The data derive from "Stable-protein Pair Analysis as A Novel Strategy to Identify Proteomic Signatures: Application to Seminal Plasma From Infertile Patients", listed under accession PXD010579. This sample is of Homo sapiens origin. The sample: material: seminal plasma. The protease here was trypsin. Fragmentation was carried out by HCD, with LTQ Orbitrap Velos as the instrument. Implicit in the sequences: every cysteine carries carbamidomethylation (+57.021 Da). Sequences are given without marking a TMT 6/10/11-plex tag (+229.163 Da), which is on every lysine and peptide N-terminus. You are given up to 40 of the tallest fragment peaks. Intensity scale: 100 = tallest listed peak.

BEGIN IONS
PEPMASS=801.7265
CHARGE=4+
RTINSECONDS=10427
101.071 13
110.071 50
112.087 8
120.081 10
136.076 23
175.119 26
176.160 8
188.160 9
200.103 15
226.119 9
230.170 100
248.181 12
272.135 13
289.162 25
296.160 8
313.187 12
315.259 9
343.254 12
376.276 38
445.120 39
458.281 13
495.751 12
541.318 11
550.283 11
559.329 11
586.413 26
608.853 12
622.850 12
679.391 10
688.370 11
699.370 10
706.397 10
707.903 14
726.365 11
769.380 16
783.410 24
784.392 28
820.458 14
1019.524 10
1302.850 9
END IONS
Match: TTYEKYLGPQYVAGITNLKK
How sure: 0.90
Could also be: none found
Explained intensity: 34%
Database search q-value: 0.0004
Measured neutral mass: 3202.877 Da
Order not shown by the fragments: T1-K5, P9-Q10, Y11-V12, A13-K19
Fragment annotation: 101.071 [imm. Q] | 136.076 [imm. Y] | 230.170 [tag ion] | 376.276 [y1] | 541.318 [b5^2] | 622.850 [b6^2] | 679.391 [b7^2] | 707.903 [b8^2] | 820.458 [b10^2] | 1302.850 [y8]